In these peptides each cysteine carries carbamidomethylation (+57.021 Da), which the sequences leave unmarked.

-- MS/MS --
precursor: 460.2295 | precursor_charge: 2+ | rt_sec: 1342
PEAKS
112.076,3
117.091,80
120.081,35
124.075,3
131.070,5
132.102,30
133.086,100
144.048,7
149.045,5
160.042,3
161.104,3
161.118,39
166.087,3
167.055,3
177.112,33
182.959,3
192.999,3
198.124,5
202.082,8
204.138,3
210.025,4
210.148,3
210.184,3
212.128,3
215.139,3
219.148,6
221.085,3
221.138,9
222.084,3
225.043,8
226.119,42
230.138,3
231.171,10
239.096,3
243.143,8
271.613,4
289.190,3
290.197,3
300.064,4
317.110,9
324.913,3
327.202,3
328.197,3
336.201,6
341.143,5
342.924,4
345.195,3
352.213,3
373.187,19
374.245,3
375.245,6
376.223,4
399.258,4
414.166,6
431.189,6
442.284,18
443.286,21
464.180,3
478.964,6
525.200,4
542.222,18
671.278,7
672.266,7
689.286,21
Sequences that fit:
* NSDPQFVL (confident, 99%)
Modified residues: none | Calculated monoisotopic mass: 918.4447 Da | Precursor mass error: -0.3 ppm | Matched intensity: 26% | Bond coverage: 6 of 7 | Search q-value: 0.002 | Source protein: Bleomycin hydrolase (BLMH, Q13867) | Protein positions: 19-26 | Species: Homo sapiens | Neutral mass: 918.444 Da
Marked peaks:
ion	m/z
imm F	120.081
y(1)	132.102
b(6)	689.286
internal PQF	373.187
b(5)	542.222
y(2)	231.171
b(3)	317.110
b(2)	202.082
b(6)-17	672.266
b(6)-18	671.278
b(4)	414.166
internal DPQ	341.143
b(5)-17	525.200

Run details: Sample species: Homo sapiens. Sample conditions: material: sperm; extract: acid-extracted protamines, gel bands of protamine 1 and 2. Protein digestion was performed with chymotrypsin. Note that the instrument was Orbitrap Fusion Lumos.